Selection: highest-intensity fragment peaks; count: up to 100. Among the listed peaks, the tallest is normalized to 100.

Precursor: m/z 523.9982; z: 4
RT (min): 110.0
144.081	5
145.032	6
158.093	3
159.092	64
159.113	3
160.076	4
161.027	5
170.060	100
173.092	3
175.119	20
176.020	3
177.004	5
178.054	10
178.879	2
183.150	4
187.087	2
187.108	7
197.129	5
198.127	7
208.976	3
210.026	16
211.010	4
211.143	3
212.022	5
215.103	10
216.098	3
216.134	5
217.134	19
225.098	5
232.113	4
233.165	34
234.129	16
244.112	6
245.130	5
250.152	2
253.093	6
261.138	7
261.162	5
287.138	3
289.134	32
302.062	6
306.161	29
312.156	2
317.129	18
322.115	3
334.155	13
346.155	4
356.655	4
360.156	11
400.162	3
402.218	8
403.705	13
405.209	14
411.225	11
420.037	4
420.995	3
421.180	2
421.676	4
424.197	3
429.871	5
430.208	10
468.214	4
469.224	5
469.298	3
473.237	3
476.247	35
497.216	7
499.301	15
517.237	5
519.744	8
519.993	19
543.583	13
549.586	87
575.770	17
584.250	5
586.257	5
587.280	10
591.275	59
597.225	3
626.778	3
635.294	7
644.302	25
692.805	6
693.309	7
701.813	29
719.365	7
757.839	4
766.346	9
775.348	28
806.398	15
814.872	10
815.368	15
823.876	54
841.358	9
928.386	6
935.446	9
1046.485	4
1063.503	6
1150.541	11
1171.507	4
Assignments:
y1-NH3: 158.093
immonium W: 159.092
internal AT: 173.092
y1: 175.119
internal LP-CO: 183.150
internal LP: 211.143
internal SQ: 216.098
internal SK: 216.134
internal PF-CO: 217.134
internal HS: 225.098
internal FL-CO: 233.165
internal PF: 245.130
internal DH: 253.093
internal FL: 261.162
y2-NH3: 287.138
a2: 306.161
b2: 334.155
internal PFD: 360.156
internal FDH: 400.162
y7 2+: 403.705
y3: 405.209
y11 3+: 429.871
y12 3+: 468.214
internal LPFD: 473.237
y4: 476.247
internal PFDH: 497.216
y13 3+: 517.237
prec-NH3 4+: 519.744
prec-NH3 4+ iso1: 519.993
y14 3+: 549.586
y10 2+: 575.770
internal PFDHS: 584.250
y15 3+: 587.280
y5: 591.275
b10-H2O 2+: 635.294
b10 2+: 644.302
y12-H2O 2+: 692.805
y12-NH3 2+: 693.309
y12 2+: 701.813
y6: 719.365
y13-H2O 2+: 766.346
y13 2+: 775.348
b6: 806.398
y14-H2O 2+: 814.872
y14-NH3 2+: 815.368
y14 2+: 823.876
y8: 935.446
y9-NH3: 1046.485
y9: 1063.503
y10: 1150.541
Top candidate: WFLPFDHSQESKDATER
Confidence in the match: 0.99
PTMs: none
Chemical formula: C94H133N25O30
Monoisotopic mass: 2091.9650 Da
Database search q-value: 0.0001

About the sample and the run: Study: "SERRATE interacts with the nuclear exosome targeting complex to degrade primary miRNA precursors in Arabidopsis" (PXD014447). Sample origin: Arabidopsis thaliana. Proteolysis was carried out with trypsin. The experiment used Q Exactive as its mass spectrometer.